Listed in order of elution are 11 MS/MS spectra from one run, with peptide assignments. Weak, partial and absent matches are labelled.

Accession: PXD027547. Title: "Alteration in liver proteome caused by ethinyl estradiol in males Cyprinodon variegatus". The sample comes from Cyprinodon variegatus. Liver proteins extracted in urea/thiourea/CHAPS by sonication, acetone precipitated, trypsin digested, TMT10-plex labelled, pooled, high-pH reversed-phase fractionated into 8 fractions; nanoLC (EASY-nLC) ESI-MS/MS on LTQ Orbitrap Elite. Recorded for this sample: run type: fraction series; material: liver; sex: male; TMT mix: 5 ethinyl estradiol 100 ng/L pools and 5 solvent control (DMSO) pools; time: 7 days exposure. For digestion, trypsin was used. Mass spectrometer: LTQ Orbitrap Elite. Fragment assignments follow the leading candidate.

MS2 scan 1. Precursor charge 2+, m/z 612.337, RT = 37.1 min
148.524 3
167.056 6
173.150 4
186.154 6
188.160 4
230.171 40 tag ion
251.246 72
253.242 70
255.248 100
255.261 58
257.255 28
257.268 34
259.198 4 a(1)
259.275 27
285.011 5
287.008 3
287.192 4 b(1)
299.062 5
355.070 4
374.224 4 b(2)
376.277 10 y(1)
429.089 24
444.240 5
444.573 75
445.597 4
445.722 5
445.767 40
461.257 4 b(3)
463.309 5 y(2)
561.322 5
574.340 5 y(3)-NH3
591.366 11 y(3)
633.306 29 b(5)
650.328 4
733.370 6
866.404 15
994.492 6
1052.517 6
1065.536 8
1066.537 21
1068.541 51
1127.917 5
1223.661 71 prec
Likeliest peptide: [+229.1629]-GSSGDQSK[+229.1629] 85%

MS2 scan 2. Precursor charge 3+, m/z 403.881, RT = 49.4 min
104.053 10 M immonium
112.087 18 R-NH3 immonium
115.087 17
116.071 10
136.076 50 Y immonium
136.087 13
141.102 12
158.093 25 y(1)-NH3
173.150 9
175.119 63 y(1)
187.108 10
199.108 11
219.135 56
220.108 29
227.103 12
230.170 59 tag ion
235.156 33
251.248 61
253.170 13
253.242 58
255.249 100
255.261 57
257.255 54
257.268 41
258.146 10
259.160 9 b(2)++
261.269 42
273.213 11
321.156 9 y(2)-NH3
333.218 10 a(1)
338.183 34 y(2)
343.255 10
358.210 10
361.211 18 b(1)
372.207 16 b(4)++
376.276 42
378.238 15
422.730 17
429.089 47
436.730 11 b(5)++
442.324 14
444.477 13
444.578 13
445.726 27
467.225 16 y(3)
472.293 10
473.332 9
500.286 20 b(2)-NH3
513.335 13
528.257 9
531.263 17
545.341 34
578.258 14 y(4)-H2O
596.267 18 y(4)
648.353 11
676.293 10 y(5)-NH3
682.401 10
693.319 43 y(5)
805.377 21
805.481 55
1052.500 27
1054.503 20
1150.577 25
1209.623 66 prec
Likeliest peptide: [+229.1629]-MRPEEYR 98%

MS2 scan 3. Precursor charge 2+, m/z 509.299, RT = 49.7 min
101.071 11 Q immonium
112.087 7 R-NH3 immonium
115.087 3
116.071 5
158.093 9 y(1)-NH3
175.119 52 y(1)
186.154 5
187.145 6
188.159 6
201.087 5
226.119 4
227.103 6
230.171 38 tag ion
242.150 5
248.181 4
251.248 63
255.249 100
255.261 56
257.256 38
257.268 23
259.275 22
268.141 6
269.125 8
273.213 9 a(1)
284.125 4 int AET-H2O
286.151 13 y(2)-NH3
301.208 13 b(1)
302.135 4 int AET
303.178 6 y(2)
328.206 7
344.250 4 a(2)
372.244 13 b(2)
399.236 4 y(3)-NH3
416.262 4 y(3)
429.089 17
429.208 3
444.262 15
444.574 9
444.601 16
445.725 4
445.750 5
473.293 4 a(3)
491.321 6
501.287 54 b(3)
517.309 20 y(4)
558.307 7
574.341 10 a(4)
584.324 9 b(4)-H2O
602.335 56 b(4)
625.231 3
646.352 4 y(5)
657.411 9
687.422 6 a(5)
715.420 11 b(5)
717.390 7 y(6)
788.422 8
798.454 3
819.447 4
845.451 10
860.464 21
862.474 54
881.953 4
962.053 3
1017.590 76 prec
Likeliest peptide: [+229.1629]-AAETLQR 95%

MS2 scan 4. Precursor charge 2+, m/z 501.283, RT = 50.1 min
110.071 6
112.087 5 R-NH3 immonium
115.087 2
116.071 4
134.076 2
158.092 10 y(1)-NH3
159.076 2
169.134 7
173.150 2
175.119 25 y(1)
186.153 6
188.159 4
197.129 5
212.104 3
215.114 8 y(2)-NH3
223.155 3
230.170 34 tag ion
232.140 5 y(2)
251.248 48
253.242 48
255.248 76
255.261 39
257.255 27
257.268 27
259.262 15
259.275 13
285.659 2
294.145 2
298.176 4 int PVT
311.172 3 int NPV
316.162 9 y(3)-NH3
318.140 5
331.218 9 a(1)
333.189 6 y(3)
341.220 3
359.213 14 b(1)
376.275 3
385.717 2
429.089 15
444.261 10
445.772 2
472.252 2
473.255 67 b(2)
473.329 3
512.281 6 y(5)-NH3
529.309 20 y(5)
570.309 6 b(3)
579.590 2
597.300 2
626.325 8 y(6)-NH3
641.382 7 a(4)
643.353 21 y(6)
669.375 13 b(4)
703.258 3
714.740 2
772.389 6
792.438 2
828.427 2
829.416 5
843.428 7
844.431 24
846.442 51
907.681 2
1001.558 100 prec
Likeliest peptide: [+229.1629]-ENPVTGR 90%

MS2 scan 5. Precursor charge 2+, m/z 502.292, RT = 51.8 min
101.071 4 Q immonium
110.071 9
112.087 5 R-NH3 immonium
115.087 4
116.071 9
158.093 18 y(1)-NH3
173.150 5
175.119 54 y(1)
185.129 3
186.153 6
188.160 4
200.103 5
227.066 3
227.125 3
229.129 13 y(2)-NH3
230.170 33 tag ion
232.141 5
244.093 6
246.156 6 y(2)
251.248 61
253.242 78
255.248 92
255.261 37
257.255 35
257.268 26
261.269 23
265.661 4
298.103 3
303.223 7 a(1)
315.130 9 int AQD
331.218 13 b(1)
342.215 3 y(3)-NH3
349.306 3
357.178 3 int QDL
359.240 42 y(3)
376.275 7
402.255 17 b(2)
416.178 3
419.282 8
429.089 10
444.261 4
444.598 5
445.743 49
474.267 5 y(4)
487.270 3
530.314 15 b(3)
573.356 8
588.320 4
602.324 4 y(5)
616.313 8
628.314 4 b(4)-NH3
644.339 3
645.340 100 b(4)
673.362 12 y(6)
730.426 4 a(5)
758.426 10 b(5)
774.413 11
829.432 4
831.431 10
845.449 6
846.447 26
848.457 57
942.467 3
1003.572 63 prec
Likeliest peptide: [+229.1629]-TAQDLAR 90%

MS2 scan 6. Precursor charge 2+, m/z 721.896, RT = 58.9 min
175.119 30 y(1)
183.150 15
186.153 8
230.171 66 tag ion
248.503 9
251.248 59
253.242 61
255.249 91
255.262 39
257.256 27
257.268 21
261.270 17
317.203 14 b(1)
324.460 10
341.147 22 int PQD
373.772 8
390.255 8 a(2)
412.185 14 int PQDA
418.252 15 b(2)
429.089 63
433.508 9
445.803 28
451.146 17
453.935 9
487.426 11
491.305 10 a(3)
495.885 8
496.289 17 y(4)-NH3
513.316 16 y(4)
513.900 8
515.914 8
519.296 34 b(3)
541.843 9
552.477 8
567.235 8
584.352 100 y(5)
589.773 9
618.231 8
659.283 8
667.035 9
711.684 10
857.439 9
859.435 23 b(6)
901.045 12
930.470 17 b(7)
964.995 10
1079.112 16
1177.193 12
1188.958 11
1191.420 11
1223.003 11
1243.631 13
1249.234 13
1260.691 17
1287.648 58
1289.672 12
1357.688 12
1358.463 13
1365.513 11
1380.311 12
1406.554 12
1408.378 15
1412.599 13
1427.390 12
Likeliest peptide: [+229.1629]-STTPQDAPIQR 80%

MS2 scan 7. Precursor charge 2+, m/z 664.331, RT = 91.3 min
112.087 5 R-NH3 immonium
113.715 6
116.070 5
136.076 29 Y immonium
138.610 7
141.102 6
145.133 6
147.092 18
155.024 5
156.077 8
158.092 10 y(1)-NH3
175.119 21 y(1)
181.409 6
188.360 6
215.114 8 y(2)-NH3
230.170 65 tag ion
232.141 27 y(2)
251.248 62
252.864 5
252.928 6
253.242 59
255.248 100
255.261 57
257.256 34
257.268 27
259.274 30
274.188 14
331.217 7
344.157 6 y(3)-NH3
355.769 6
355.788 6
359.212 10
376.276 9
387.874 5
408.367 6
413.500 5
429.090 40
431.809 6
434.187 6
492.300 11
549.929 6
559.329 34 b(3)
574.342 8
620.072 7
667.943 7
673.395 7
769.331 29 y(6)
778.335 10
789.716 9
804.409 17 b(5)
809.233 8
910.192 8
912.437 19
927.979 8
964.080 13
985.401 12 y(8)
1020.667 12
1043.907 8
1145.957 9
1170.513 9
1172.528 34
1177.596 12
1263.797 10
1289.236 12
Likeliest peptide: [+229.1629]-LTDMNYEGR 75%

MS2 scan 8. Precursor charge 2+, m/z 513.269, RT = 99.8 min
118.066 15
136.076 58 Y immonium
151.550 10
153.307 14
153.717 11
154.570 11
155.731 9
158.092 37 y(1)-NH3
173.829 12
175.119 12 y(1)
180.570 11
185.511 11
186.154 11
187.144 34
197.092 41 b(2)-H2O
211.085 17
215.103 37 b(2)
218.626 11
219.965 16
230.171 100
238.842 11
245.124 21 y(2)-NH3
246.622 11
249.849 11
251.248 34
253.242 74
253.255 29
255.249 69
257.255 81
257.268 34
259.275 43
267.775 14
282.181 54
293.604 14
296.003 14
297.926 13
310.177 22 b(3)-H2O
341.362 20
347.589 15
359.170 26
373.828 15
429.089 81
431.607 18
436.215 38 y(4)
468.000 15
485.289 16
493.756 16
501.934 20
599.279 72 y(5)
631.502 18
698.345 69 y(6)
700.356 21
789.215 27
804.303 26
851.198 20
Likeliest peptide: [+42.0106]-ATLVYSSSR 85%

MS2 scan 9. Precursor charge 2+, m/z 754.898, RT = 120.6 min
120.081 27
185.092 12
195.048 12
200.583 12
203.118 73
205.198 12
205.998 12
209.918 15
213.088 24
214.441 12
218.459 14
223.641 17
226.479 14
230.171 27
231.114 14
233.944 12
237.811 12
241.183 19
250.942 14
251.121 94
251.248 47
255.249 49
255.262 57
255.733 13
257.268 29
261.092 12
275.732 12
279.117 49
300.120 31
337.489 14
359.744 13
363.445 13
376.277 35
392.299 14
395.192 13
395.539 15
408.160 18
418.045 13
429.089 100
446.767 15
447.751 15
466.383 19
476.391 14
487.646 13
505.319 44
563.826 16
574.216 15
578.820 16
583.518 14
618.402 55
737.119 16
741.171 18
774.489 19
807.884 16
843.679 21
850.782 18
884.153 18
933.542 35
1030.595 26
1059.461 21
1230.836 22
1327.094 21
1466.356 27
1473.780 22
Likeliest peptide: unassigned

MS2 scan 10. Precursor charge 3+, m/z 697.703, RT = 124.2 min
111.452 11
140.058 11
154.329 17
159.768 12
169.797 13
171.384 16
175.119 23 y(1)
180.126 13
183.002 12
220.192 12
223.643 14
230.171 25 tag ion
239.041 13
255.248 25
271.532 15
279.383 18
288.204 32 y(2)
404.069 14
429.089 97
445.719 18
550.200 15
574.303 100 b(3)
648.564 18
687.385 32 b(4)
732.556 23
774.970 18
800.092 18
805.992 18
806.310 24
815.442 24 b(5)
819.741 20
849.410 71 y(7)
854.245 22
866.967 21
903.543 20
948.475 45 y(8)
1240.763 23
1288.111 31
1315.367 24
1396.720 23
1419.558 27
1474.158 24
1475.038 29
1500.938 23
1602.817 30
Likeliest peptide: [+229.1629]-SQEIQQSLVPYGEDLR 90%

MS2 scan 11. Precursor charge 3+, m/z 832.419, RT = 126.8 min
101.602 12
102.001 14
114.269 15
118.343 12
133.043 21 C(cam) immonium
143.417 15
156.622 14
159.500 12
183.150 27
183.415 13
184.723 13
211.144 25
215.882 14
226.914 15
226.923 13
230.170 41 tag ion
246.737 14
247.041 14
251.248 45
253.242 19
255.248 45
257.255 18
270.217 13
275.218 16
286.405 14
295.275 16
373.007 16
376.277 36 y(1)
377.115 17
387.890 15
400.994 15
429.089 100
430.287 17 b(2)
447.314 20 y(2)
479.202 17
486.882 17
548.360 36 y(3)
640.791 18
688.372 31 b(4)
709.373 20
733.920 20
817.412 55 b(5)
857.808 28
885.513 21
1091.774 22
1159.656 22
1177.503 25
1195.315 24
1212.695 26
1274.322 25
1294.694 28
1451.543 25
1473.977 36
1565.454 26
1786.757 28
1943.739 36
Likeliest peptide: [+229.1629]-SLEEEC[+57.0215]EAPLC[+57.0215]TDALTAK[+229.1629] 90%